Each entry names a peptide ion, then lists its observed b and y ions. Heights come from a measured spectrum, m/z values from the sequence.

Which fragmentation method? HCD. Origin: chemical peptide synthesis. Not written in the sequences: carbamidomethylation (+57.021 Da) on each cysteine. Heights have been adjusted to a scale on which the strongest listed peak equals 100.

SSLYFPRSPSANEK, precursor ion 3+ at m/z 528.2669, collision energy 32
147.113	10.0 y1
175.071	17.0 b2
276.155	5.0 y2
288.155	5.0 b3
390.198	4.0 y3
461.235	2.0 y4
493.257	43.0 y9^2
548.267	1.0 y5
566.791	65.0 y10^2
645.320	3.0 y6
648.323	100.0 y11^2
704.865	45.0 y12^2
732.352	3.0 y7
748.381	10.0 y13^2
985.506	12.0 y9
1132.575	3.0 y10

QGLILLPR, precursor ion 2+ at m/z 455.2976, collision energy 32
175.119	13.0 y1
186.087	12.0 b2
272.172	32.0 y2
299.171	19.0 b3
306.216	1.0 y5^2
385.256	43.0 y3
412.255	2.0 b4
498.340	100.0 y4
611.424	51.0 y5
724.508	25.0 y6
781.529	16.0 y7

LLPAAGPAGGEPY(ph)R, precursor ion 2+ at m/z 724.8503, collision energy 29
227.175	3.0 b2
463.692	2.0 y8^2
466.302	2.0 b5
492.203	2.0 y9^2
515.201	4.0 y3
523.324	2.0 b6
527.721	3.0 y10^2
563.240	1.0 y11^2
611.766	100.0 y12^2
668.308	3.0 y13^2
701.265	2.0 y5
758.287	4.0 y6
829.324	1.0 y7
926.377	12.0 y8
983.398	15.0 y9
1054.435	8.0 y10
1125.472	3.0 y11
1222.525	9.0 y12